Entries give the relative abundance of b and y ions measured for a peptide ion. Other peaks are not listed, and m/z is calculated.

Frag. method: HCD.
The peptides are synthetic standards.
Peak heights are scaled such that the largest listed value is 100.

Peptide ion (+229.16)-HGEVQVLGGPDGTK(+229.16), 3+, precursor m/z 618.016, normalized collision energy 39
277.150 17 b(3)²⁺
326.684 25 b(4)²⁺
367.229 13 b(1)
373.716 24 y(5)²⁺
376.276 34 y(1)
390.714 100 b(5)²⁺
402.227 4 y(6)²⁺
424.251 5 b(2)
440.248 15 b(6)²⁺
477.323 14 y(2)
525.301 6 b(8)²⁺
534.345 64 y(3)
553.293 45 b(3)
649.372 28 y(4)
650.377 6 y(11)²⁺
652.362 46 b(4)
746.425 20 y(5)
780.420 58 b(5)
803.446 12 y(6)
860.468 33 y(7)
879.489 17 b(6)
973.552 7 y(8)
992.573 4 b(7)
1049.594 3 b(8)
1106.616 3 b(9)

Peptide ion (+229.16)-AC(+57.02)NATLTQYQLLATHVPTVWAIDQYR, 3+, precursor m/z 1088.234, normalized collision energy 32
175.119 8 y(1)
301.207 6 b(1)
338.182 11 y(2)
466.241 29 y(3)
575.281 5 b(3)
581.268 5 y(4)
646.318 6 b(4)
742.886 3 y(12)²⁺
765.389 6 y(6)
860.450 26 b(6)
942.012 5 y(16)²⁺
951.468 11 y(7)
958.499 18 b(15)²⁺
961.497 18 b(7)
1008.033 31 b(16)²⁺
1056.559 13 b(17)²⁺
1248.637 100 y(10)
1249.657 87 b(20)²⁺
1252.619 6 b(9)
1347.706 13 y(11)
1380.678 6 b(10)
1484.765 6 y(12)
1585.812 3 y(13)
1656.849 3 y(14)
1677.883 3 b(13)

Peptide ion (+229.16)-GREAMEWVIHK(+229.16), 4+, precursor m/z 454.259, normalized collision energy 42
222.150 3 b(2)²⁺
257.171 30 y(2)²⁺
286.671 3 b(3)²⁺
313.713 2 y(3)²⁺
322.190 5 b(4)²⁺
376.276 65 y(1)
387.710 11 b(5)²⁺
443.293 1 b(2)
452.231 100 b(6)²⁺
513.335 40 y(2)
545.271 32 b(7)²⁺
594.805 8 b(8)²⁺
626.419 4 y(3)
643.372 1 b(4)
774.413 3 b(5)
903.456 17 b(6)
1089.535 5 b(7)

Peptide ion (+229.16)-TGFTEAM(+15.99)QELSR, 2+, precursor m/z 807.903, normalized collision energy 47
175.119 100 y(1)
262.151 21 y(2)
331.218 43 b(1)
375.235 34 y(3)
388.239 39 b(2)
490.229 2 y(8)²⁺
504.278 9 y(4)
535.308 42 b(3)
632.336 12 y(5)
636.355 31 b(4)
765.398 49 b(5)
836.435 24 b(6)

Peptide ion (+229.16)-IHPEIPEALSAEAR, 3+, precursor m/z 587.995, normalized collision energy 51
175.119 23 y(1)
240.660 10 b(2)²⁺
246.156 25 y(2)
289.187 3 b(3)²⁺
343.254 87 b(1)
353.708 7 b(4)²⁺
375.199 2 y(3)
446.236 3 y(4)
472.246 1 y(9)²⁺
480.313 100 b(2)
533.268 9 y(5)
577.366 2 b(3)
646.352 4 y(6)
706.409 7 b(4)
717.389 10 y(7)
846.432 6 y(8)
943.484 6 y(9)

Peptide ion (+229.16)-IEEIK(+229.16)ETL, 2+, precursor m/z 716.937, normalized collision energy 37
343.254 100 b(1)
472.297 38 b(2)
536.344 24 b(5)²⁺
600.866 47 b(6)²⁺
601.339 74 b(3)
651.389 32 b(7)²⁺
714.424 37 b(4)
719.450 31 y(4)
832.534 19 y(5)
961.577 18 y(6)
1090.619 30 y(7)

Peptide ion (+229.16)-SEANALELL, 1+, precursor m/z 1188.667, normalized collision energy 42
317.202 32 b(1)
446.245 73 b(2)
517.282 44 b(3)
631.325 100 b(4)
702.362 44 b(5)
815.446 11 b(6)
944.489 5 b(7)

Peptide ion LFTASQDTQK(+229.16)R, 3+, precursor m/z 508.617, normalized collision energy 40
175.119 100 y(1)
261.160 9 b(2)
330.721 1 y(3)²⁺
362.207 1 b(3)
381.245 36 y(4)²⁺
438.759 7 y(5)²⁺
502.788 7 y(6)²⁺
546.304 26 y(7)²⁺
581.823 21 y(8)²⁺
632.346 40 y(9)²⁺
675.367 2 b(10)²⁺
705.881 7 y(10)²⁺
761.483 5 y(4)
876.510 3 y(5)
1004.569 2 y(6)

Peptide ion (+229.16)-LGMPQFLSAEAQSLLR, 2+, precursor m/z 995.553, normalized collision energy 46
175.119 38 y(1)
288.203 5 y(2)
343.254 45 b(1)
400.276 100 b(2)
401.287 12 y(3)
488.319 7 y(4)
531.316 48 b(3)
628.369 2 b(4)
687.415 15 y(6)
756.428 28 b(5)
816.457 3 y(7)
887.495 5 y(8)
903.496 11 b(6)
974.527 7 y(9)
1016.580 3 b(7)
1087.611 5 y(10)
1103.612 2 b(8)
1234.679 4 y(11)
1459.790 5 y(13)

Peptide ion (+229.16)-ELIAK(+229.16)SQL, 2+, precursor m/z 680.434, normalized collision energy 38
359.213 100 b(1)
472.297 83 b(2)
507.342 48 b(5)²⁺
550.858 40 b(6)²⁺
585.381 68 b(3)
614.887 60 b(7)²⁺
656.418 41 b(4)
704.450 34 y(4)
775.488 61 y(5)
888.572 40 y(6)
1001.656 40 y(7)